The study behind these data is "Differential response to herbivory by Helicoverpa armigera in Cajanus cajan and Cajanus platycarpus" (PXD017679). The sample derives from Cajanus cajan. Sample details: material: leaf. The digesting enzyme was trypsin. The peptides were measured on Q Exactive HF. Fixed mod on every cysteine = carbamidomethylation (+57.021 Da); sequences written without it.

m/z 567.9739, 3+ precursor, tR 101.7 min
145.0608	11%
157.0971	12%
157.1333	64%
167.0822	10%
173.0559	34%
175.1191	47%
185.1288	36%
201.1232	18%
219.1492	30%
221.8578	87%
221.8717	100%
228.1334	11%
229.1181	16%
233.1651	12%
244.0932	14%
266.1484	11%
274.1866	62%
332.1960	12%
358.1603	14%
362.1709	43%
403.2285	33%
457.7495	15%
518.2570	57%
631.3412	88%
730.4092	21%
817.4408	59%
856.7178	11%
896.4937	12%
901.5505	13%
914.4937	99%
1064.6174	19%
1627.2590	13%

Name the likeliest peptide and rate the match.
- ALFVDLEPSVIDEVR (near certain)

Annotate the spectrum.
175.1191 (y1 +R), 274.1866 (y2 +V), 403.2285 (y3 +E), 518.2570 (y4 +D), 631.3412 (y5 +I), 730.4092 (y6 +V), 817.4408 (y7 +S), 914.4937 (y8 +P), 457.7495 (y8++), 185.1288 (b2 +AL), 332.1960 (b3 +F), 157.1333 (a2), 201.1232 (int. DL-CO), 229.1181 (int. DL), 358.1603 (int. DLE), 362.1709 (int. FVD)